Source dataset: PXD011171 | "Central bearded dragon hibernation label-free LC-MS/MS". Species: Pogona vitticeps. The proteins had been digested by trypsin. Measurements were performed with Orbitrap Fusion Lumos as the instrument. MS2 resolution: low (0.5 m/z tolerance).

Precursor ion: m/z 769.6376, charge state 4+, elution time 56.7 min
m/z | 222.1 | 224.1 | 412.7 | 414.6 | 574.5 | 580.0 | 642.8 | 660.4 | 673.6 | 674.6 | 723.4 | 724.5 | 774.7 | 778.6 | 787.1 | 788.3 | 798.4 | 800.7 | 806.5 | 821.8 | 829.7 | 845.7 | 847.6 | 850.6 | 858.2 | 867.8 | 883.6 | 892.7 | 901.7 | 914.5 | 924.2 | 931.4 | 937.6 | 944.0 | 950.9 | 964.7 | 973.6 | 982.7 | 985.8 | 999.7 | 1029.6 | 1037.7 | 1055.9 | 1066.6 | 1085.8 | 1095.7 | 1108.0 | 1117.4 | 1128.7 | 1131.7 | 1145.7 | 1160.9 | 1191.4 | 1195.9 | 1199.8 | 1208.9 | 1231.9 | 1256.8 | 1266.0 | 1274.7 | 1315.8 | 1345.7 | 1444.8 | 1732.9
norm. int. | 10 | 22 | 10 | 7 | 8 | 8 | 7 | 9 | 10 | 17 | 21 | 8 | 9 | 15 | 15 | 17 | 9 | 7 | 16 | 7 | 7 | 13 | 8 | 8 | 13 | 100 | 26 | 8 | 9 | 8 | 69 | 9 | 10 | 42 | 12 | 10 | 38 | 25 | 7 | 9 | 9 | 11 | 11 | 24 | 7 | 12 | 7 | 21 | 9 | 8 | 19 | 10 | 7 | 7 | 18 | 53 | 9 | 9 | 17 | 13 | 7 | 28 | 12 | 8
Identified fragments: b6 = 660.4; y13²⁺ = 673.6; y15²⁺ = 787.1; y23³⁺ = 806.5; y16-H2O²⁺ = 858.2; b17-H2O²⁺ = 892.7; b17²⁺ = 901.7; y9 = 973.6; b19-H2O²⁺ = 985.8; y19²⁺ = 1037.7; y11-NH3 = 1128.7; b11 = 1131.7; y11 = 1145.7; y23-H2O²⁺ = 1199.8; y23²⁺ = 1208.9; y24-H2O²⁺ or y12-H2O = 1256.8; y24²⁺ = 1266.0; y12 = 1274.7; y13 = 1345.7; y14 = 1444.8; y16 = 1732.9
First choice: TFPTVNPSTGEVIC[+57.0215]QVAEGDKADVDKAVK (99%)
Modifications: carbamidomethylation on C14
Elemental formula: C132H215N35O47S
Theoretical neutral mass: 3074.5230 Da
Precursor error: -0.6 ppm
Share of listed intensity explained: 33%
Protein: Aldehyde dehydrogenase, mitochondrial (ALDH2, A0ABM5F359)
Location: 57-85
Precursor neutral mass: 3074.521 Da